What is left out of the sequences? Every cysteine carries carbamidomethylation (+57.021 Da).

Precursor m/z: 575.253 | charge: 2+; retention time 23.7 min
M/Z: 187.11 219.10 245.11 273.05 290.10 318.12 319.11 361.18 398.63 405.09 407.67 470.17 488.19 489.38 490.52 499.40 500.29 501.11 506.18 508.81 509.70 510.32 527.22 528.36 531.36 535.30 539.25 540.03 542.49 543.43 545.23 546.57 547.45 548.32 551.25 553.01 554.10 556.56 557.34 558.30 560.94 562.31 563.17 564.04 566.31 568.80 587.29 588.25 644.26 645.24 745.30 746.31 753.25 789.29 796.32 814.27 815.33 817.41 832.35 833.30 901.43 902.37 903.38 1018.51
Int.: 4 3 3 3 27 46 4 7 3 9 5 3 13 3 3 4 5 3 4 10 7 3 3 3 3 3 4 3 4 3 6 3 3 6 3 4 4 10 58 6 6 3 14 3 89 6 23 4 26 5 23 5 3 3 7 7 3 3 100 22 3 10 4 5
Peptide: MWSTGPEARD, probability 99%
PTMs: none
Elemental formula: C48H72N14O17S
Matched intensity: 67%
Cleavages seen: 7 of 9
Neutral mass: 1148.491 Da
Termini: one end was not made by the enzyme
Residues whose order the peaks leave open: P6-E7, A8-R9
Ion assignments: y2-NH3 at 273.05, y2 or a2 at 290.10, b2 at 318.12, y3 at 361.18, b3 at 405.09, b4-H2O at 488.19, b4-H2O M+1 at 489.38, b4 at 506.18, b9^2 at 508.81, b5-H2O at 545.23, b5 at 563.17, b5 M+1 at 564.04, prec-H2O^2 at 566.31, y5 at 587.29, y5 M+1 at 588.25, y6 at 644.26, y6 M+1 at 645.24, y7 at 745.30, y7 M+1 at 746.31, b7 at 789.29, y8-H2O at 814.27, y8 at 832.35, y8 M+1 at 833.30, y9 at 1018.51

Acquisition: Experimental condition: run type: standard; material: synthetic tryptic peptide pool. Instrument: Orbitrap Fusion ETD, CID. Fragments were measured at unit resolution, so match them within 0.5 m/z. Material: synthetic peptides.